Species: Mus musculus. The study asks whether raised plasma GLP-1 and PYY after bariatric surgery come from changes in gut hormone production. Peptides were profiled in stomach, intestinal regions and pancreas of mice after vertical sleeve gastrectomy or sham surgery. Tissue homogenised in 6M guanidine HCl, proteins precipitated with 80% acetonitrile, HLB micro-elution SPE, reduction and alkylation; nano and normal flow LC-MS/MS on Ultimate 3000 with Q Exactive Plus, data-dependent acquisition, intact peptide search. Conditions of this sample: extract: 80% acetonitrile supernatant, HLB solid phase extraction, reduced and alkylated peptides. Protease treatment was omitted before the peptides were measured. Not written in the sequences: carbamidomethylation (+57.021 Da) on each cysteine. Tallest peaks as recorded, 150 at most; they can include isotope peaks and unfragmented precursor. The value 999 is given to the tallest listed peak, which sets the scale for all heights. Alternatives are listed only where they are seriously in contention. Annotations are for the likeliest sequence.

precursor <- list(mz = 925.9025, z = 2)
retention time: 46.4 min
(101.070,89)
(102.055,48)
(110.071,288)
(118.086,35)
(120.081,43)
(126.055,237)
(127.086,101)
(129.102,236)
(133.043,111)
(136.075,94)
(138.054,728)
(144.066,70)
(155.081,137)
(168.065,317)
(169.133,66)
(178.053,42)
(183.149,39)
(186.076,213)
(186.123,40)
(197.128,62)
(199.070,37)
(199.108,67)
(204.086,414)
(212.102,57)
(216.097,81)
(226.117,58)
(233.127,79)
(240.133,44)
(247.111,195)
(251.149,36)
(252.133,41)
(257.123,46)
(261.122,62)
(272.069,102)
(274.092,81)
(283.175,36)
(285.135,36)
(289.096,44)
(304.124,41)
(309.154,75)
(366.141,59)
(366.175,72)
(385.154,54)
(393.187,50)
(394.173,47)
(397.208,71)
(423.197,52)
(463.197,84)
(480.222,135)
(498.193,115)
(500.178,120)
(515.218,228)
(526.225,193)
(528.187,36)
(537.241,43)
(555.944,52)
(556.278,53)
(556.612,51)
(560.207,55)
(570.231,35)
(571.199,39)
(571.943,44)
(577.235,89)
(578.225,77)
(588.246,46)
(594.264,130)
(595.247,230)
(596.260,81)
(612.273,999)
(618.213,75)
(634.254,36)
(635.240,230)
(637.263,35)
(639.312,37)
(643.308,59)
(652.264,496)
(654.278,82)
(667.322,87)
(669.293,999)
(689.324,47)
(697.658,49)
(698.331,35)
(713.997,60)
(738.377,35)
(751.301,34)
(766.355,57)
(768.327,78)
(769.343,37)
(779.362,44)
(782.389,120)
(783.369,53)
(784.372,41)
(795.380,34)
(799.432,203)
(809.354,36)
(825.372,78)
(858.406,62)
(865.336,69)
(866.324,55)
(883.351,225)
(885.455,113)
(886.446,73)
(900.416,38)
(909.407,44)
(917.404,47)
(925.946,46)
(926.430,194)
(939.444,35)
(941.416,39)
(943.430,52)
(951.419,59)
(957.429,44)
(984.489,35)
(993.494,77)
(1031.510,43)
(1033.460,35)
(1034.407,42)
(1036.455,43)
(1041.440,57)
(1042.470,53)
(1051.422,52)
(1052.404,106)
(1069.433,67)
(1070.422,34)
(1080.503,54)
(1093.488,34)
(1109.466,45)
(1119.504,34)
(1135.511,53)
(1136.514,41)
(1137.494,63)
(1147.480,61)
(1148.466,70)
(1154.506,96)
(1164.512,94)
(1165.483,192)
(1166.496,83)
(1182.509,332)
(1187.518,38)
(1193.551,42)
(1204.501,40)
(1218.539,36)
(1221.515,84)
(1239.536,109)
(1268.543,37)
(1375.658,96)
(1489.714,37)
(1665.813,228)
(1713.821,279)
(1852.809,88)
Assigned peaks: imm. Q (101.07), int GPP (252.13), y3 (304.12), int PPN (309.15), int GPPN (366.18), b4-H2O (393.19), b4-NH3 (394.17), int PPNN (423.20), y5-NH3 (498.19), y5 (515.22), b5 (526.23), int PPNNN (537.24), y6-NH3 (595.25), y6 (612.27), b6-NH3 (637.26), y7-NH3 (652.26), b6 (654.28), y7 (669.29), b7-NH3 (751.30), b7 (768.33), y8 (782.39), b8-H2O (865.34), b8-NH3 (866.32), b8 (883.35), p-NH3²⁺ (917.40), y9-NH3 (951.42), a9 (1041.44), b9-H2O (1051.42), b9-NH3 (1052.40), b9 (1069.43), b10-H2O (1164.51), b10-NH3 (1165.48), b10-NH3 iso1 (1166.50), b10 (1182.51), b11-H2O (1221.52), b11 (1239.54)
Leading candidate: (pyro)-QNGKDQNDWIGPPNNNG
Confidence in the match: firm
Mods: cyclisation to pyroglutamate on the N-terminus
Elemental formula: C77H111N25O29
Monoisotopic mass: 1849.7980 Da
Matched intensity: 37%
Backbone bonds with an ion: 9 of 16
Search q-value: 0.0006
Observed mass: 1849.790 Da